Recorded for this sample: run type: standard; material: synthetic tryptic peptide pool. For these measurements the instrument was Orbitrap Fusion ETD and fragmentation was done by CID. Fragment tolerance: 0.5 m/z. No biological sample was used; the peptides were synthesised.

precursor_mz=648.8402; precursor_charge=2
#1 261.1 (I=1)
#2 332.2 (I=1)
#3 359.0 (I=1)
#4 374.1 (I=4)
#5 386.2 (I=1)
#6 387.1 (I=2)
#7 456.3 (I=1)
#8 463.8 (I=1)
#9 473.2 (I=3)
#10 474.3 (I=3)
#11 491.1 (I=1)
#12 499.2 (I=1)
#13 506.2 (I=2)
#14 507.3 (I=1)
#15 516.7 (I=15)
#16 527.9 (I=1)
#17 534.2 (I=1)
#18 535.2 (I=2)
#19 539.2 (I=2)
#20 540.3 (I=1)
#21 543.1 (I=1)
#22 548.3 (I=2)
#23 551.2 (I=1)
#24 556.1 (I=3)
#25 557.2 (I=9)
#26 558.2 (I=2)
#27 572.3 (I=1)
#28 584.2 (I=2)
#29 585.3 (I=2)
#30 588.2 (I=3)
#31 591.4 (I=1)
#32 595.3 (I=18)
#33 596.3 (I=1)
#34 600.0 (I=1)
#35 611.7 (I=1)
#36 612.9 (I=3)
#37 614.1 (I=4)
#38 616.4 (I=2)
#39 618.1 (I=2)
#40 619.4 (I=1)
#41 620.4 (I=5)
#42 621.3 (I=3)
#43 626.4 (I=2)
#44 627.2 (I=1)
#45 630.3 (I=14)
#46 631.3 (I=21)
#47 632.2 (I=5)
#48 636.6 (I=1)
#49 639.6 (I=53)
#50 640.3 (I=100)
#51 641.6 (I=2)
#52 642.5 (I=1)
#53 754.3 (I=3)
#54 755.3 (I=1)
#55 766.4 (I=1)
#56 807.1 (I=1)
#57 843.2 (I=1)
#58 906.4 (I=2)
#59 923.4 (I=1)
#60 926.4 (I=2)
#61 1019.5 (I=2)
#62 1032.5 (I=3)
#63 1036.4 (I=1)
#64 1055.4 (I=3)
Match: QIEC[+57.0215]GHVVLNK [almost certain, 99%]
Modifications: carbamidomethylation on C4
Elemental formula: C55H93N17O17S
Monoisotopic mass: 1295.6656 Da
Matched intensity: 20%
Bond coverage: 4 of 10
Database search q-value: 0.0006
Observed mass: 1295.666 Da
Annotation:
* 374.1 = y_3
* 473.2 = y_4
* 588.2 = b_5
* 639.6 = p-H2O 2+
* 906.4 = b_8-NH3
* 1055.4 = y_9